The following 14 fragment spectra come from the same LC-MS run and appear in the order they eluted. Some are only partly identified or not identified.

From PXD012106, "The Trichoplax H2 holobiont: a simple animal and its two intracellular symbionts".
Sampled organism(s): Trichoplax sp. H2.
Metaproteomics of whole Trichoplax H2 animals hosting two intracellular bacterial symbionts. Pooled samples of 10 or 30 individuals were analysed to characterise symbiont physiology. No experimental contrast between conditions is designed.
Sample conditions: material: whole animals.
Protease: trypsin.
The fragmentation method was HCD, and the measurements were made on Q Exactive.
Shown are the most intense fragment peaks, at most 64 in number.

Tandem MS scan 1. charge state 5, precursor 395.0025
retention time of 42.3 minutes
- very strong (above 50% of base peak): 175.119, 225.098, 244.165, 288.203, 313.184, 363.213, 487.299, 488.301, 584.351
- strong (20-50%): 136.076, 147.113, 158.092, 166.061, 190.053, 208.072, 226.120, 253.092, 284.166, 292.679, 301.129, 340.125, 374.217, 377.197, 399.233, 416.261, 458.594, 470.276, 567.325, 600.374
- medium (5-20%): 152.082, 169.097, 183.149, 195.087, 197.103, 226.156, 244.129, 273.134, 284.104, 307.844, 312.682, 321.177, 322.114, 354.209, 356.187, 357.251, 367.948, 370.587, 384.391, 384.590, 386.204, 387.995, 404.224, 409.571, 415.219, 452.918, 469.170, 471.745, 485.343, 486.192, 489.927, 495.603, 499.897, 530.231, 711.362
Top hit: SHDEQFRDKDKPAQIR selected as M+1 (0.99)
Theoretical neutral mass: 1968.9766 Da
Annotated peaks:
* 158.092 = y1-NH3+
* 169.097 = int(PA)
* 175.119 = y1+
* 197.103 = a2+
* 225.098 = b2+
* 226.156 = int(KP)
* 244.129 = int(DK)
* 253.092 = int(HD)
* 284.166 = y5-NH3++
* 288.203 = y2+
* 292.679 = y5++
* 313.184 = int(AQI)
* 322.114 = b3-H2O+
* 340.125 = b3+
* 399.233 = y3-NH3+
* 409.571 = y10+++
* 416.261 = y3+
* 458.594 = y11+++
* 469.170 = b4+
* 470.276 = y4-NH3+
* 487.299 = y4+
* 567.325 = y5-NH3+
* 584.351 = y5+

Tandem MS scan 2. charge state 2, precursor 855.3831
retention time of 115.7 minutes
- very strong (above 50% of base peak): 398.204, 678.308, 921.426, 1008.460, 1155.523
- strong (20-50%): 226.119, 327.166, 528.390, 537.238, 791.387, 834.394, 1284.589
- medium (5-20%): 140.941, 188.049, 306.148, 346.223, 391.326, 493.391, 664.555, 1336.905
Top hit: ENC(cam)YLTHLNM(ox)AGNR selected as M+1 (0.55)
Annotated peaks:
* 678.308 = y6+
* 791.387 = y7+

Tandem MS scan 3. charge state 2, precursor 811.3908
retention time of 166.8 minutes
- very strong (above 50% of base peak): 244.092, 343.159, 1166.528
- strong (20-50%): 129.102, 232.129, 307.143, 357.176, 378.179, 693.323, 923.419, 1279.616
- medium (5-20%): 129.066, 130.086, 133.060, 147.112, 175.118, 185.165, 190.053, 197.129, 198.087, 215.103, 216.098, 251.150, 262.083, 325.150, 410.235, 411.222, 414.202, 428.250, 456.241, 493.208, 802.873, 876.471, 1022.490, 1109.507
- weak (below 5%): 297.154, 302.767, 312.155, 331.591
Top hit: VN(deam)QIGSVTESIDAC(cam)K (0.98)
Theoretical neutral mass: 1620.7665 Da
Annotated peaks:
* 129.102 = y1-H2O+
* 130.086 = y1-NH3+
* 147.112 = y1+
* 215.103 = b2+
* 216.098 = int(N(deam)Q-CO)
* 244.092 = int(N(deam)Q)
* 307.143 = y2+
* 325.150 = b3-H2O+
* 343.159 = b3+
* 357.176 = int(N(deam)QI)
* 378.179 = y3+
* 428.250 = a4+
* 456.241 = b4+
* 493.208 = y4+
* 693.323 = y6+
* 802.873 = precursor-NH3++
* 923.419 = y8+
* 1022.490 = y9+
* 1109.507 = y10+
* 1166.528 = y11+
* 1279.616 = y12+

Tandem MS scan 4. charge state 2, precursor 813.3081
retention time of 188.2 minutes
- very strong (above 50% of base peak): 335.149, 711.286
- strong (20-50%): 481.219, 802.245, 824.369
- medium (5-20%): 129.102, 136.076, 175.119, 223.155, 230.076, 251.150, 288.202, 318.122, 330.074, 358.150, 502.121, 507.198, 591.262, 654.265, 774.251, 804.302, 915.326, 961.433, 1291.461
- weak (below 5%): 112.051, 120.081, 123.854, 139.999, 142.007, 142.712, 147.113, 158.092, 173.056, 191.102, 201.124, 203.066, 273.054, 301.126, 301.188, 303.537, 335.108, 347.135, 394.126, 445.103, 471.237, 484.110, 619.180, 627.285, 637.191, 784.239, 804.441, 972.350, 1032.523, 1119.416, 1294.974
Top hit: C(pyrocam)EGDGYHIGFGDC(cam)R (0.75)
Annotated peaks:
* 120.081 = imm. F
* 136.076 = imm. Y
* 158.092 = y1-NH3+
* 173.056 = int(GD)
* 175.119 = y1+
* 223.155 = int(HI-CO)
* 230.076 = int(GDG)
* 251.150 = int(HI)
* 273.054 = b2+
* 318.122 = y2-NH3+
* 330.074 = b3+
* 335.149 = y2+
* 358.150 = int(GYH)
* 445.103 = b4+
* 471.237 = int(GYHI)
* 481.219 = y8++
* 484.110 = b5-H2O+
* 502.121 = b5+
* 507.198 = y4+
* 591.262 = y10++
* 654.265 = y5+
* 711.286 = y6+
* 774.251 = a7+
* 784.239 = b7-H2O+
* 802.245 = b7+
* 804.302 = precursor-H2O++
* 824.369 = y7+
* 915.326 = b8+
* 961.433 = y8+
* 972.350 = b9+
* 1119.416 = b10+
* 1291.461 = b12+

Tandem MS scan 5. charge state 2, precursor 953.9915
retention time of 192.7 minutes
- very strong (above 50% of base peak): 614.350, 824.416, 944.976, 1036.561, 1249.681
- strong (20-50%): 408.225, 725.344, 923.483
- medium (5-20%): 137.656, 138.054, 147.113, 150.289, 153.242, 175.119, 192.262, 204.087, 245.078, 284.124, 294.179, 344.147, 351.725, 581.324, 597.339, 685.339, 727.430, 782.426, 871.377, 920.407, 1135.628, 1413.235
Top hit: EDVADKNVLVVTTDNFK (0.99)
Theoretical neutral mass: 1905.9684 Da
Annotated peaks:
* 147.113 = y1+
* 245.078 = b2+
* 294.179 = y2+
* 344.147 = b3+
* 408.225 = y3+
* 725.344 = y6+
* 782.426 = y14++
* 824.416 = y7+
* 923.483 = y8+
* 944.976 = precursor-H2O++
* 1036.561 = y9+
* 1135.628 = y10+
* 1249.681 = y11+

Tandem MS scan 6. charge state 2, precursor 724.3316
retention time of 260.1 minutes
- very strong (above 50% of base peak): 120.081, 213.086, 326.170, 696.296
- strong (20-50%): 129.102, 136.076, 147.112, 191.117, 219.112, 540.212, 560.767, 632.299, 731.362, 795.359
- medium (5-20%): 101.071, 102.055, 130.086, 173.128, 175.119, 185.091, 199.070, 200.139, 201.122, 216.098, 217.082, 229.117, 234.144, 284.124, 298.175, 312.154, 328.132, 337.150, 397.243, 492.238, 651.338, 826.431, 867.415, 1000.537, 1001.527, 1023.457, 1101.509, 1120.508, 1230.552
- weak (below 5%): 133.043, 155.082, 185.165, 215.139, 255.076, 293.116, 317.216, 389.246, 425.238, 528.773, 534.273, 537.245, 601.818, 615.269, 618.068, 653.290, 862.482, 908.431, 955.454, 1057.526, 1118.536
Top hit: C(pyrocam)LAPDLVGM(ox)GNSSK (0.70)
Annotated peaks:
* 129.102 = y1-H2O+
* 130.086 = y1-NH3+
* 147.112 = y1+
* 234.144 = y2+
* 284.124 = int(APD)
* 326.170 = int(PDL)
* 328.132 = b3+
* 425.238 = int(PDLV)
* 492.238 = y5+
* 540.212 = b5+
* 560.767 = y11++
* 632.299 = y7-CH4SO+
* 653.290 = b6+
* 696.296 = y7+
* 731.362 = y8-CH4SO+
* 795.359 = y8+
* 1023.457 = y10+
* 1120.508 = y11+

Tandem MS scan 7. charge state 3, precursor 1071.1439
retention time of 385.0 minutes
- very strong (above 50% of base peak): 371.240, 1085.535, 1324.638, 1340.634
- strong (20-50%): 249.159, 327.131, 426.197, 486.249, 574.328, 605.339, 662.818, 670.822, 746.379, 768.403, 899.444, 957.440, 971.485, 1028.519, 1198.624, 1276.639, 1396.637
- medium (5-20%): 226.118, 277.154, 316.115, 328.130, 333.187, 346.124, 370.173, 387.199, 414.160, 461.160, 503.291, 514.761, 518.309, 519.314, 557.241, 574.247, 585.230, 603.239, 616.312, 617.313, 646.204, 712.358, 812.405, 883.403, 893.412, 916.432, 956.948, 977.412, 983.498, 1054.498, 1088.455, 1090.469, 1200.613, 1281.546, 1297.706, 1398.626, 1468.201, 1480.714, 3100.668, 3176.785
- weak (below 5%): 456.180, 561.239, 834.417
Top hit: EGEWTSM(ox)GVISDGNSYGVPDNVMYSFPVR selected as M+2 (0.75); alternatively EGEWTSM(ox)GVISDGN(deam)SYGVPDNVMYSFPVR selected as M+1 (0.15)
Either deamidation, or the instrument picked a heavier isotope.
Annotated peaks (top candidate):
* 316.115 = b3+
* 327.131 = int(PDN)
* 371.240 = y3+
* 426.197 = int(VPDN)
* 518.309 = y4+
* 519.314 = y4+ isotope
* 557.241 = int(PDNVM)
* 585.230 = b5-H2O+
* 603.239 = b5+
* 605.339 = y5+
* 662.818 = y11++
* 712.358 = y12++
* 768.403 = y6+
* 899.444 = y7+
* 1088.455 = b10-H2O+
* 1324.638 = y11+
* 1480.714 = y13+

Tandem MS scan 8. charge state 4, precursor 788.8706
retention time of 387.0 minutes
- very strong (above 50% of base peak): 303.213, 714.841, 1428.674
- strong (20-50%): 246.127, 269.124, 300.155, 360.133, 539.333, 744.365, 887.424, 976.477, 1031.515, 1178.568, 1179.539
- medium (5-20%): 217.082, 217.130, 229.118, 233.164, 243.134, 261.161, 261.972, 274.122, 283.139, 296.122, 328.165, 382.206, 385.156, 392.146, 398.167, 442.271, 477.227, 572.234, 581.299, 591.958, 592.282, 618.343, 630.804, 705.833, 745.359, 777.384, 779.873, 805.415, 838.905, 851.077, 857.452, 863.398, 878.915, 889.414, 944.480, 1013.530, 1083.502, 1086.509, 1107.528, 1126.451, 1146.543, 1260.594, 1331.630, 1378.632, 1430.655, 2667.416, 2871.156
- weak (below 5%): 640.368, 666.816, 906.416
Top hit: AQC(cam)LESGKLFEDPTFPANDSSLYYDKR selected as M+1 (0.99)
Theoretical neutral mass: 3150.4604 Da
Annotated peaks:
* 217.082 = int(ES)
* 233.164 = int(LF-CO)
* 243.134 = int(LE)
* 246.127 = int(C(cam)L-CO)
* 261.161 = int(LF)
* 274.122 = int(C(cam)L)
* 283.139 = int(PAN)
* 303.213 = y2+
* 360.133 = b3+
* 392.146 = int(FED)
* 398.167 = int(PAND)
* 572.234 = int(PANDSS)
* 581.299 = y4+
* 591.958 = y15+++
* 630.804 = y10++
* 705.833 = y12-H2O++
* 714.841 = y12++
* 744.365 = y5+
* 779.873 = b14-H2O++
* 838.905 = y14++
* 857.452 = y6+
* 878.915 = y15-NH3++
* 887.424 = y15++
* 944.480 = y7+
* 1031.515 = y8+
* 1146.543 = y9+
* 1260.594 = y10+
* 1331.630 = y11+
* 1378.632 = b12+
* 1428.674 = y12+

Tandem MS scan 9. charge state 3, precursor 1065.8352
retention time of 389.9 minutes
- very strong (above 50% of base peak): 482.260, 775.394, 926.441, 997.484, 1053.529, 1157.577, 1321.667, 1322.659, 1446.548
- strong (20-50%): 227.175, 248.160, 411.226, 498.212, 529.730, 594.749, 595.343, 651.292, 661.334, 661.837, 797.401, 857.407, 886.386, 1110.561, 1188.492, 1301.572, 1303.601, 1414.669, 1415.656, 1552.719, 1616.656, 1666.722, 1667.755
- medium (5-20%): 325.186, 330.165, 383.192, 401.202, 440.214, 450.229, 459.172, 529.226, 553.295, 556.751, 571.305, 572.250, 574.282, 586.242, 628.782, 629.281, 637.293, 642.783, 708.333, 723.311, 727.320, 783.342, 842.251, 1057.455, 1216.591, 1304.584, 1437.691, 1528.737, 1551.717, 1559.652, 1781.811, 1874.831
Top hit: IC(cam)HSPQYGNMLLLDDDPNLAESDIAYTK selected as M+2 (0.99)
Theoretical neutral mass: 3192.4744 Da
Annotated peaks:
* 227.175 = int(LL)
* 248.160 = y2+
* 325.186 = int(PNL)
* 401.202 = int(LAES)
* 411.226 = y3+
* 440.214 = int(DPNL)
* 459.172 = int(LDDD)
* 482.260 = y4+
* 498.212 = b4+
* 529.226 = b9++
* 529.730 = b9++ isotope
* 586.242 = b10-NH3++
* 594.749 = b10++
* 595.343 = y5+
* 642.783 = b11-NH3++
* 651.292 = b11++
* 661.334 = y12++
* 661.837 = y12++ isotope
* 797.401 = y7+
* 886.386 = b7+
* 926.441 = y8+
* 997.484 = y9+
* 1057.455 = b9+
* 1110.561 = y10+
* 1188.492 = b10+
* 1301.572 = b11+
* 1321.667 = y12+
* 1322.659 = y12+ isotope
* 1414.669 = b12+
* 1551.717 = y14+
* 1552.719 = y14+ isotope
* 1666.722 = y15+

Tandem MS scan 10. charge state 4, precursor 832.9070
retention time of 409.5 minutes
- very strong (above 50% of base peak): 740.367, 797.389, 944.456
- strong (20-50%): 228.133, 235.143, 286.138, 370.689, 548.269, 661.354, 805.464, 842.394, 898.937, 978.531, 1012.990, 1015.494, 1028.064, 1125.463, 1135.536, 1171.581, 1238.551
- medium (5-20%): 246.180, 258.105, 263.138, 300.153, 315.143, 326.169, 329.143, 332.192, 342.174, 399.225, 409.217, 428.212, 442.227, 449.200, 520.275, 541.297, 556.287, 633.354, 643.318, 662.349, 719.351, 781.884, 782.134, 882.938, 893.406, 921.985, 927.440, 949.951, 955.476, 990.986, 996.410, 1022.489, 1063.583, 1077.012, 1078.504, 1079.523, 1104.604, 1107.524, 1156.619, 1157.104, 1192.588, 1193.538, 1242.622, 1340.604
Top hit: YVDGIIPPKEADENDEIWAGVAFGPSFYAR selected as M+2 (0.90)
Theoretical neutral mass: 3325.5932 Da
Annotated peaks:
* 228.133 = int(AGV)
* 235.143 = a2+
* 263.138 = b2+
* 286.138 = int(DGI)
* 315.143 = int(WAG)
* 370.689 = y6++
* 399.225 = int(DGII)
* 409.217 = y3+
* 520.275 = a5+
* 548.269 = b5+
* 556.287 = y4+
* 633.354 = a6+
* 643.318 = y5+
* 661.354 = b6+
* 740.367 = y6+
* 797.389 = y7+
* 893.406 = b16++
* 927.440 = y8-NH3+
* 944.456 = y8+
* 949.951 = b17++
* 1015.494 = y9+
* 1078.504 = b19++
* 1171.581 = y11+
* 1242.622 = y12+

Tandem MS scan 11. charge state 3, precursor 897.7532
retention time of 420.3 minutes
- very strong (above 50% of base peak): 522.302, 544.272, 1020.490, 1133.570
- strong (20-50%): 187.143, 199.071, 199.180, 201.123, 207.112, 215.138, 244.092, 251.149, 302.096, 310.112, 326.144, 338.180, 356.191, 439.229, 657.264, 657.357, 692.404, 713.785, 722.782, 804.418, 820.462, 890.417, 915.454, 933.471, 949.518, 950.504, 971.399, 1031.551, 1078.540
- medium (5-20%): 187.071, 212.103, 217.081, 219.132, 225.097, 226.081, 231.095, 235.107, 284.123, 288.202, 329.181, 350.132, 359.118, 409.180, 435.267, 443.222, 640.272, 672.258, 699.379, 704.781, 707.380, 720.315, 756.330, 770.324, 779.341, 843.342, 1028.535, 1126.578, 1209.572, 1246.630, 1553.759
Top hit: GDHVTM(ox)WQDEGATLISEFITSHLS selected as M+1 (0.99)
Theoretical neutral mass: 2689.2330 Da
Annotated peaks:
* 187.071 = int(EG)
* 187.143 = int(TL-CO)
* 199.071 = int(SE-H2O)
* 201.123 = y2-H2O+
* 215.138 = int(TL)
* 217.081 = int(SE)
* 219.132 = y2+
* 225.097 = int(SH)
* 244.092 = int(QD)
* 251.149 = int(HL)
* 302.096 = int(DEG)
* 310.112 = b3+
* 326.144 = int(TSH)
* 329.181 = y6++
* 338.180 = y3-H2O+
* 356.191 = y3+
* 409.180 = b4+
* 439.229 = int(ITSH)
* 443.222 = y4+
* 544.272 = y5+
* 657.264 = b6+
* 657.357 = y6+
* 672.258 = b12++
* 713.785 = b13-H2O++
* 722.782 = b13++
* 770.324 = b14-H2O++
* 779.341 = b14++
* 804.418 = y7+
* 843.342 = b7+
* 915.454 = y8-H2O+
* 933.471 = y8+
* 971.399 = b8+
* 1020.490 = y9+
* 1133.570 = y10+

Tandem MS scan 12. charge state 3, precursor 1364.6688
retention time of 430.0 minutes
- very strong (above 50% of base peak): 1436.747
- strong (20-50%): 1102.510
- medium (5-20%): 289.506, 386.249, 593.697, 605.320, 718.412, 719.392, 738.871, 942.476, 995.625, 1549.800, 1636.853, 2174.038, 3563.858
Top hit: LRDEIDSLC(cam)PDANSIDYDTLFSLPYLDMVISETLR selected as M+2 (0.55)
Annotated peaks:
* 605.320 = y5+
* 718.412 = y6+
* 942.476 = b8+
* 1102.510 = b9+
* 1436.747 = y12+
* 1549.800 = y13+
* 1636.853 = y14+

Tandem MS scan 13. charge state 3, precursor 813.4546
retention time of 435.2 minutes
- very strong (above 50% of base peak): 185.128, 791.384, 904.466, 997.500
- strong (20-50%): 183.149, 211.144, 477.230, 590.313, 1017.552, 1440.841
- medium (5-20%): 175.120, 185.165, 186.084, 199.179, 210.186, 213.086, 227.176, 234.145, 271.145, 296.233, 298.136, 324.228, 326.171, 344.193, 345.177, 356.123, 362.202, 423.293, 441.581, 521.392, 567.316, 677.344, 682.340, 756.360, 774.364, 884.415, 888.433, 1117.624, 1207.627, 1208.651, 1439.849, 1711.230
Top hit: AIMDPDLAGLPLLVLLNSIDQSK selected as M+2 (0.99)
Theoretical neutral mass: 2435.3345 Da
Annotated peaks:
* 183.149 = int(LP-CO)
* 185.128 = b2+
* 199.179 = int(LL-CO)
* 211.144 = int(LP)
* 213.086 = int(DP)
* 227.176 = int(LL)
* 234.145 = y2+
* 324.228 = int(LPL)
* 326.171 = int(PDL)
* 344.193 = y3-H2O+
* 345.177 = y3-NH3+
* 362.202 = y3+
* 423.293 = int(PLLV)
* 477.230 = y4+
* 567.316 = int(PDLAGL)
* 590.313 = y5+
* 677.344 = y6+
* 756.360 = b7+
* 774.364 = y7-NH3+
* 791.384 = y7+
* 884.415 = b9+
* 904.466 = y8+
* 997.500 = b10+
* 1017.552 = y9+
* 1207.627 = b12+
* 1439.849 = y13+
* 1440.841 = y13+ isotope

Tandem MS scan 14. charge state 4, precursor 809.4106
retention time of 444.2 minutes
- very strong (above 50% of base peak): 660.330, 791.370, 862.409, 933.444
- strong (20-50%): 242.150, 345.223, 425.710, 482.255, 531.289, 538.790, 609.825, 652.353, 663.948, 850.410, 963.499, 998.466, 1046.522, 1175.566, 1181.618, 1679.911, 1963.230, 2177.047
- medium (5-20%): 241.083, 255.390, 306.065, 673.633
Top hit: C(cam)TTFVQLLLQVADLAQQEEIAAMEADAVR selected as M+1 (0.90)
Theoretical neutral mass: 3232.6108 Da
Annotated peaks:
* 242.150 = int(QL)
* 345.223 = y3+
* 531.289 = y5+
* 660.330 = y6+
* 791.370 = y7+
* 850.410 = b7+
* 862.409 = y8+
* 933.444 = y9+
* 963.499 = b8+
* 1046.522 = y10+
* 1175.566 = y11+